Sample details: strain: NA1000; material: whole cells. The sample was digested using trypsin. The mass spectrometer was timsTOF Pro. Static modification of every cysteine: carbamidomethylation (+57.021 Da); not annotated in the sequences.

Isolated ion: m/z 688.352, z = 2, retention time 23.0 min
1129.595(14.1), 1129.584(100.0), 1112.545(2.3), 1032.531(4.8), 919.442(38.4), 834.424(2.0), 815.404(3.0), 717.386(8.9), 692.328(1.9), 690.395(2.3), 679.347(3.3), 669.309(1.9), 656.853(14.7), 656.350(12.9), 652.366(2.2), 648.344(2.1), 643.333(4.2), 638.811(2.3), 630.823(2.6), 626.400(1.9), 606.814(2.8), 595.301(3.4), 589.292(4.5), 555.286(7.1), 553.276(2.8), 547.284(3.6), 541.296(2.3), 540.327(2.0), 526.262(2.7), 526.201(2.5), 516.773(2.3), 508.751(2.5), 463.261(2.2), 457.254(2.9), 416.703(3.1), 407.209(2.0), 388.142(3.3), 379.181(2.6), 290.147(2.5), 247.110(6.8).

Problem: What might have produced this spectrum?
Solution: VM(+15.99)PISDKLEGDR
Confidence: confident

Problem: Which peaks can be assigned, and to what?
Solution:
y10	1129.584
y8	919.442
precursor-CH4SO^2+ 13C	656.853
precursor-CH4SO^2+	656.350
y6	717.386
b2	247.110
y9	1032.531
y5	589.292
precursor-H2O^2+	679.347
y7^2+	416.703
b4	457.254
y11-CH4SO^2+	606.814
b5-H2O	526.262
y2	290.147
y9^2+	516.773
y11^2+	638.811
internal PISDK	541.296
y10-NH3	1112.545